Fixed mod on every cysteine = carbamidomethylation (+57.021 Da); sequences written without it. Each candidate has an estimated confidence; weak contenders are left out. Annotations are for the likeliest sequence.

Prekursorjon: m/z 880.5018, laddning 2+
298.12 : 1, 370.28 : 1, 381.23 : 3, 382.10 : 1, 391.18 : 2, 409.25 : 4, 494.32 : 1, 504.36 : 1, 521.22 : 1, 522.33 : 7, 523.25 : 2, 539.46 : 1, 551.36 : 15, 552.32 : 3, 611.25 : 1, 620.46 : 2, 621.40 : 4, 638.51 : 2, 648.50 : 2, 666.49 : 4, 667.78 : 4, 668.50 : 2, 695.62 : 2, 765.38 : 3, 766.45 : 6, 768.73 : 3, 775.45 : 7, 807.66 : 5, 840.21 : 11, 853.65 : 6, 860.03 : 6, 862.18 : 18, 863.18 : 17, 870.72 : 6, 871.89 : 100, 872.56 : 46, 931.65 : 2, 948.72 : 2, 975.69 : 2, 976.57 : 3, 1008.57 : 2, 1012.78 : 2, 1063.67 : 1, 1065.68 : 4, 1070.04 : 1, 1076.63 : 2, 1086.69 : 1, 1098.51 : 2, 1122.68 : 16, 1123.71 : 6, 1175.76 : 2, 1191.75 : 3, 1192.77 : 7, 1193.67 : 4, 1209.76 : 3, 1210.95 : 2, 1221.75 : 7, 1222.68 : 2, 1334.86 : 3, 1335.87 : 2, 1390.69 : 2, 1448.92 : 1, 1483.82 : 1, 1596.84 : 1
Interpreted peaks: p-H2O++ = 871.89, y10 = 1122.68, y4 = 551.36, b12-NH3 = 1192.77, b5-NH3 = 522.33, y11 = 1221.75, y10 13C = 1123.71, b9 = 853.65, b4-NH3 = 409.25, b6-NH3 = 621.40, y5 = 666.49, y9 = 1065.68, b12-NH3 13C = 1193.67, b12 = 1209.76, y12 = 1334.86, b12-H2O = 1191.75, y4 13C = 552.32, b6-H2O = 620.46, b10-H2O = 948.72, b6 = 638.51, b11-H2O = 1076.63, y5-H2O = 648.50, y11 13C = 1222.68, b5-NH3 13C = 523.25, b12 13C = 1210.95, y12 13C = 1335.87
Suggested sequence: QPSILVGGTLKDYQIK
Match probability: 0.99
Modified residues: none; Elemental formula: C80H134N20O24; Mass error: +0.6 ppm; Explained intensity: 55%; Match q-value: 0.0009; Protein match: Transcription regulatory protein SNF2 (SNF2, P22082); Measured neutral mass: 1758.989 Da

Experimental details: Sampled organism(s): Saccharomyces cerevisiae. Sample details: material: Snf2-GFP affinity purification; extract: GFP nanobody pull-down, in-gel trypsin digest. Proteins were subjected to digestion with trypsin. The instrument in this experiment was Orbitrap Fusion. Low-resolution MS/MS; allow 0.5 m/z on fragment masses.